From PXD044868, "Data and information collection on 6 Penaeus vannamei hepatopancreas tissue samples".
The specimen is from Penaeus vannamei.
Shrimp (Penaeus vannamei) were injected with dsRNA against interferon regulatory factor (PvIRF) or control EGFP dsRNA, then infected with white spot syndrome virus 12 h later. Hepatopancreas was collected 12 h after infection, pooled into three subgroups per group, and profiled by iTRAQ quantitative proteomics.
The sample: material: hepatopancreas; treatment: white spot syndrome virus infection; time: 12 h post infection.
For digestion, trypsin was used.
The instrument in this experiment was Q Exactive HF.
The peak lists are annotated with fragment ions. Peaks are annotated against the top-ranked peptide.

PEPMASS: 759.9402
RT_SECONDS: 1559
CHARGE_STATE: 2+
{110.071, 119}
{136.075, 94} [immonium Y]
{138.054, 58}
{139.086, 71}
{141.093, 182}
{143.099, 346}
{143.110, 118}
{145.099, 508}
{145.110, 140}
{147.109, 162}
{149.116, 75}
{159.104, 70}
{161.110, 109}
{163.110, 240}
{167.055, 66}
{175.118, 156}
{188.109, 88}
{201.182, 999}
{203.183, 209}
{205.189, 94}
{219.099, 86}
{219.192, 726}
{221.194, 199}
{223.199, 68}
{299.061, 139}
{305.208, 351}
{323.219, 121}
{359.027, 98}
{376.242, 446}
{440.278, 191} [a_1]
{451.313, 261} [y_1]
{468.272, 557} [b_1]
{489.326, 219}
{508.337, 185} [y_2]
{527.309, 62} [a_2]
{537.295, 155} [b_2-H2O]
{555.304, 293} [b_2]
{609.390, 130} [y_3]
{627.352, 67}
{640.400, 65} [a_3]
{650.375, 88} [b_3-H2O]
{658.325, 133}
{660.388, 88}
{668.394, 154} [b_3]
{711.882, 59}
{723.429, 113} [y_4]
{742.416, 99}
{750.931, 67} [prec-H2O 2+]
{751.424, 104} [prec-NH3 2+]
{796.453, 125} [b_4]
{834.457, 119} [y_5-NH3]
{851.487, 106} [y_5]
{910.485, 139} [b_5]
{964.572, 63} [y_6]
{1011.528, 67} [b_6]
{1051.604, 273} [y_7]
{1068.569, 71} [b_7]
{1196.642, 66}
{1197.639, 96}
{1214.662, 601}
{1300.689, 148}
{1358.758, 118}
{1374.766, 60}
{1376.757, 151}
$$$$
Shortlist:
1. [+304.2054]-YSIQNTGK[+304.2054] | 99%
Modified residues: an iTRAQ 8-plex tag on the N-terminus and an iTRAQ 8-plex tag on K8
Error: -0.3 ppm
Explained intensity: 30%
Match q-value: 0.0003
Protein's organism: Penaeus vannamei